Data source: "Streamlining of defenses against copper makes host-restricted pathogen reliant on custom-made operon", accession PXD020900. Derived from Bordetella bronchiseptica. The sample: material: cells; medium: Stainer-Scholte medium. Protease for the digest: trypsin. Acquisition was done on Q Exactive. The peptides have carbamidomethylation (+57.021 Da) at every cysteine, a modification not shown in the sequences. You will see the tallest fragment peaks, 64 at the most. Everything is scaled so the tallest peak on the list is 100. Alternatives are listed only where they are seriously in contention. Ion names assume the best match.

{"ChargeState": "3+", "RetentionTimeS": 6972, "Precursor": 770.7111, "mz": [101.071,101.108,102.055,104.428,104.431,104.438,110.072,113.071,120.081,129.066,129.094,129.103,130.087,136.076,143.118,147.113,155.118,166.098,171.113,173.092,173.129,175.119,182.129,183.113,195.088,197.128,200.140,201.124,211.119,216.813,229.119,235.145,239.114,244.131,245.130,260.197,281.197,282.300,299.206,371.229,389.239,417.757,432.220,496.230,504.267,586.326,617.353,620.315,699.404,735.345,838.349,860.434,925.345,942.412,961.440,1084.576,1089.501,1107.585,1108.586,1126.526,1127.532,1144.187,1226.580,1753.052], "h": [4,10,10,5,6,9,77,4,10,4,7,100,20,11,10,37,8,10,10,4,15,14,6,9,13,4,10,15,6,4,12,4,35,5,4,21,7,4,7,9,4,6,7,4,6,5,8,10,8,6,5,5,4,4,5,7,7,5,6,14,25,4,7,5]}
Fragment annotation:
147.113 y1
260.197 y2
389.239 y3
504.267 y4
617.353 y5
860.434 y8
1089.501 y10
1226.580 y11
200.140 b2
299.206 b3
586.326 b6
699.404 b7
1084.576 b11
961.440 b19++
129.103 y1-H2O
130.087 y1-NH3
371.229 y3-H2O
182.129 b2-H2O
183.113 b2-NH3
281.197 b3-H2O
101.108 a1
102.055 imm. E
110.072 imm. H
Rank 1: KAVESAIANAEHNDGADIDELK - 99%
Molecular formula: C96H156N28O38
Calculated mass: 2309.1135 Da
Precursor mass error: -0.9 ppm
Explained intensity: 53%
Bonds covered: 12 of 21
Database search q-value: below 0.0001
Source protein: Large ribosomal subunit protein uL22 (rplV, Q7WRC0)
Position in protein: 49-70
Species: Bordetella bronchiseptica
Residues whose order the peaks leave open: K1-A2, E4-A6, A8-E11, N13-D14, G15-D17